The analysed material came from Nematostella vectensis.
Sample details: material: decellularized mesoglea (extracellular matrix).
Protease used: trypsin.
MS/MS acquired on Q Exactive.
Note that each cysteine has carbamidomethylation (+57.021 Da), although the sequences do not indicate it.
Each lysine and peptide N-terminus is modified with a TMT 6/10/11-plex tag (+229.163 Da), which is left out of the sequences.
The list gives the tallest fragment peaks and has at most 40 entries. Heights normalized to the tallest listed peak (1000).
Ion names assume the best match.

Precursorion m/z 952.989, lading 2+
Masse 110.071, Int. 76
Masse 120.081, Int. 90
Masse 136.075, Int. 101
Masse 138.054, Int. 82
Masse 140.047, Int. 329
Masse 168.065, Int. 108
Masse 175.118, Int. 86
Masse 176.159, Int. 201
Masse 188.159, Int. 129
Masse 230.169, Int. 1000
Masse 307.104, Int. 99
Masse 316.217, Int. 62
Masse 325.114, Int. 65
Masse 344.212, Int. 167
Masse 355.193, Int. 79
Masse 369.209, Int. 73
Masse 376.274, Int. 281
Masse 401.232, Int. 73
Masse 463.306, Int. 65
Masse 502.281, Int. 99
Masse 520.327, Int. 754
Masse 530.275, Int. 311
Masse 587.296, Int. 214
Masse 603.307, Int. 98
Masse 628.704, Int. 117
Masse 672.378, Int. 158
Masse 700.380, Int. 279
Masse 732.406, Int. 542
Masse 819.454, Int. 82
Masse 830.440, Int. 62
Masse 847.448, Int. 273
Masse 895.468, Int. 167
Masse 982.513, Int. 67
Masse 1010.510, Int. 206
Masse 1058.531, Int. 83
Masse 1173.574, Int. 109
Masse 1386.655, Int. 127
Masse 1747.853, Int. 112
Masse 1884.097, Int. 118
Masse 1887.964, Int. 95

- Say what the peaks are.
  376.27 y1 +K | 463.31 y2 +S | 520.33 y3 +G | 732.41 y5 +PD | 895.47 y6 +Y | 1058.53 y7 +Y | 603.31 y8^2 +F | 344.21 b1 +N | 401.23 b2 +G | 530.28 b3 +E | 587.30 b4 +G | 700.38 b5 +L | 847.45 b6 +F | 1010.51 b7 +Y | 1173.57 b8 +Y | 316.22 a1 | 502.28 a3 | 819.45 a6 | 982.51 a7 | 120.08 immonium F | 136.08 immonium Y | 230.17 whole tag

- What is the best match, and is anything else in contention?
  NGEGLFYYPDGSK
Match confidence: confident

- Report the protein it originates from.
  Radial spoke head 1 homolog (NEMVEDRAFT_v1g128910, A7SRL1), residues 76 to 88.